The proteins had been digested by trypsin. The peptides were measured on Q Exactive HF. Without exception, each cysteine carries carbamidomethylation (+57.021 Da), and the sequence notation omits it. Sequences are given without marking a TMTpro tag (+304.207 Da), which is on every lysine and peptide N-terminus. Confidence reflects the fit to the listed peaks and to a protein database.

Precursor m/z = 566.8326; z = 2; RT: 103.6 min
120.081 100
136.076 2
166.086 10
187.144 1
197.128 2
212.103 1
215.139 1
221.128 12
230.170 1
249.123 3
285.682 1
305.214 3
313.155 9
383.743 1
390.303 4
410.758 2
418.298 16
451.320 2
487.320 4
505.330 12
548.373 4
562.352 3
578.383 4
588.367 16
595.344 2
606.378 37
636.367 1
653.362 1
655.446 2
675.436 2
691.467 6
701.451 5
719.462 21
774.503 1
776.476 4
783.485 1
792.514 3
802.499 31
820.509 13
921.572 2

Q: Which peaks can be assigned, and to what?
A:
120.081: imm. F
166.086: y1
187.144: internal TL-CO
197.128: internal TL-H2O
215.139: internal TL
221.128: internal TF-CO
249.123: internal TF
305.214: whole tag
313.155: y2
390.303: a1
418.298: b1
487.320: b2-H2O
505.330: b2
578.383: a3
588.367: b3-H2O
606.378: b3
691.467: a4
701.451: b4-H2O
719.462: b4
792.514: a5
802.499: b5-H2O
820.509: b5

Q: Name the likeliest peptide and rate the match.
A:
  ISTLTFF (0.99)